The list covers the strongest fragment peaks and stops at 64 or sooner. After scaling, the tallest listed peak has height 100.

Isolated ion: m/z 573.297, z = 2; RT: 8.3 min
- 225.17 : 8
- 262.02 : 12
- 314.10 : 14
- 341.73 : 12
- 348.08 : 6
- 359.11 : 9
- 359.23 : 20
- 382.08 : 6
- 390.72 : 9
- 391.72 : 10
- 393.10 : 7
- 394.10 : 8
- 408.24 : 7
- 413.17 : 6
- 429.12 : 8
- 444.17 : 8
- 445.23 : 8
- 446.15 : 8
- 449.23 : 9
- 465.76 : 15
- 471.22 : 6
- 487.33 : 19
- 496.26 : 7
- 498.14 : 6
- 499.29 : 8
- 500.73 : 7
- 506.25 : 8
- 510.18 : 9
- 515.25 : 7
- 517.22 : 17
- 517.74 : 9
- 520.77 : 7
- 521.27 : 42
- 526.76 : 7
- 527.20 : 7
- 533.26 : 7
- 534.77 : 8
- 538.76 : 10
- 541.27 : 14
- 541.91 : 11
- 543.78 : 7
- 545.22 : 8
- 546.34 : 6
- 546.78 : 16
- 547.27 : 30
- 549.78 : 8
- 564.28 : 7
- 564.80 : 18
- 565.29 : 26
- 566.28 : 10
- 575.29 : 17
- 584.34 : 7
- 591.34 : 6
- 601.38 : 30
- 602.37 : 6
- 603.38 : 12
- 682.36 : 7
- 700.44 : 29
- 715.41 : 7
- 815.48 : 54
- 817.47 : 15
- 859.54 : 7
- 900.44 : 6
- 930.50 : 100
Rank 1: SQDDVNKIAR [confident]
PTMs: none
Explained intensity: 47%
Observed mass: 1144.579 Da
Order taken from the database: S1-Q2, A9-R10
Identified fragments: y8 930.50 | y7 815.48 | y9-NH3^2 521.27 | y5 601.38 | y6 700.44 | y3 359.23 | y4 487.33 | p-NH3^2 564.80 | y8^2 465.76 | b3-NH3 314.10 | b5 545.22 | b4 446.15 | b4-NH3 429.12 | y5-NH3 584.34 | b5-H2O 527.20 | y9-H2O^2 520.77 | y7^2 408.24 | b8 900.44

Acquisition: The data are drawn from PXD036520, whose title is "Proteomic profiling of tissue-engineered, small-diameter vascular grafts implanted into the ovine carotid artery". Species of origin: Ovis aries. The peptides come from proteins digested with trypsin. Acquisition instrument: timsTOF Pro.